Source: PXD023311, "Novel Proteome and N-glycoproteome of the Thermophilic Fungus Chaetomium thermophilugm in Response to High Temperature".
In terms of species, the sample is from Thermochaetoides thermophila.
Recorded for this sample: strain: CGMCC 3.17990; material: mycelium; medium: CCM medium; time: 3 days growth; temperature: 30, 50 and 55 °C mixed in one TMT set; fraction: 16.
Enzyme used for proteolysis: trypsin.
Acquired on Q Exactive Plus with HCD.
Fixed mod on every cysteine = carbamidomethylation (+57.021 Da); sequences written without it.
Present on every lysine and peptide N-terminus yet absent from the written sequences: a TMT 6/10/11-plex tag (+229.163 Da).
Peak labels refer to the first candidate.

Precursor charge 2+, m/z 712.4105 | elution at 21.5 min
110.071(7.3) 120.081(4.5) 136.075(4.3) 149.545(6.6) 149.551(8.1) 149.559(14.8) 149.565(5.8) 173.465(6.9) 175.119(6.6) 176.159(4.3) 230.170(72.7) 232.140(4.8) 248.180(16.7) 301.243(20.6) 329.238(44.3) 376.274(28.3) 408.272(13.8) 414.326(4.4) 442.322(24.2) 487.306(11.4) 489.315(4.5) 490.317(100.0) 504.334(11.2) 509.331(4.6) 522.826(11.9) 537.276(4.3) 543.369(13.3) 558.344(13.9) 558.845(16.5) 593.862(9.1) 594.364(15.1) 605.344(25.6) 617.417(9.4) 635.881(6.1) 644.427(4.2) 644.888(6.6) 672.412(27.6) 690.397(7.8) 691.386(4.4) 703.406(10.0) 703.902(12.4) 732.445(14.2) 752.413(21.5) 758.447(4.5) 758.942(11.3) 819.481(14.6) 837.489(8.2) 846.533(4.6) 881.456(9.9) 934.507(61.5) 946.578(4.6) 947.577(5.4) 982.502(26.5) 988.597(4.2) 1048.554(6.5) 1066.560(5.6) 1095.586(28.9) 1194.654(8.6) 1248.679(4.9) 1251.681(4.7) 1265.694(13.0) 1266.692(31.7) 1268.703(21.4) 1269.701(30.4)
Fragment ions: 376.274 (y1 +K), 490.317 (y2 +N), 605.344 (y3 +N[Deamidated]), 752.413 (y4 +F), 881.456 (y5 +E), 982.502 (y6 +T), 1095.586 (y7 +I), 329.238 (b1 +V), 442.322 (b2 +I), 543.369 (b3 +T), 672.412 (b4 +E), 819.481 (b5 +F), 934.507 (b6 +N[Deamidated]), 1048.554 (b7 +N), 301.243 (a1), 414.326 (a2), 703.406 (p-H2O++), 703.902 (p-NH3++), 120.081 (immonium F), 230.170 (cleaved tag)
Matches: {"VITEFN[Deamidated]NK": "secure"}
Monoisotopic mass: 1422.8124 Da; Error: -4.2 ppm; Intensity explained: 57%; Cleavages seen: 7 of 7; From protein: Nucleoporin NUP57 (NUP57, G0S0R2); Taxon: Chaetomium thermophilum